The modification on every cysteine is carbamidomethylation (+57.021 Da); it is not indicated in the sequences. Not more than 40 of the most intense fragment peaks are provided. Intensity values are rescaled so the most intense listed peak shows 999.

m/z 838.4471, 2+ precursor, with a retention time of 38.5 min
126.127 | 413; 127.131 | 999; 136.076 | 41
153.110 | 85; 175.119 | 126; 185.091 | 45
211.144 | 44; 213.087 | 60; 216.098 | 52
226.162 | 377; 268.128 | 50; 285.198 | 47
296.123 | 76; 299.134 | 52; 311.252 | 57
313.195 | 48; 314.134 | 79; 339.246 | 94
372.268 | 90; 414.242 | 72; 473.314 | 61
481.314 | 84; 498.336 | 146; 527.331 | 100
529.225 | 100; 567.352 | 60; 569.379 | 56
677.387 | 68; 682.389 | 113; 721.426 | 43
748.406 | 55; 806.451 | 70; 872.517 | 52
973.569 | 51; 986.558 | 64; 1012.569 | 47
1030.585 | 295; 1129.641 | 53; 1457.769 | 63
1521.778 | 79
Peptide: [+42.0106]-STTNTVGTTTTAPLLR (90%)
Calculated mass: 1674.8788 Da | Precursor mass error: +0.5 ppm | Explained intensity: 25% | Protein: (S)-3-amino-2-methylpropionate transaminase (KCV87_04575, A0AA45L8V2) | Location: 2-17 | Neutral mass: 1674.880 Da | Stretches of unproven order: S1-T5, P13-L15
Assigned peaks: 175.119 -> y1, 213.087 -> b2-H2O, 314.134 -> b3-H2O, 481.314 -> y4-NH3, 498.336 -> y4, 529.225 -> b5-H2O, 569.379 -> y5, 872.517 -> y8, 973.569 -> y9, 1012.569 -> y10-H2O, 1030.585 -> y10, 1129.641 -> y11

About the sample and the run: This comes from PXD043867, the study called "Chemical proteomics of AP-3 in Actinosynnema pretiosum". Taxonomy: Actinosynnema pretiosum. The sample: strain: ATCC 31280; material: mycelium cell lysate; genotype: wild type; extract: photoaffinity probe pull-down, streptavidin enrichment; tmt mix: dead-YNE control probe (126) and QG-YNE AP-3 probe (127). Enzyme used for proteolysis: trypsin. MS instrument: Orbitrap Fusion Lumos | fragmentation: HCD.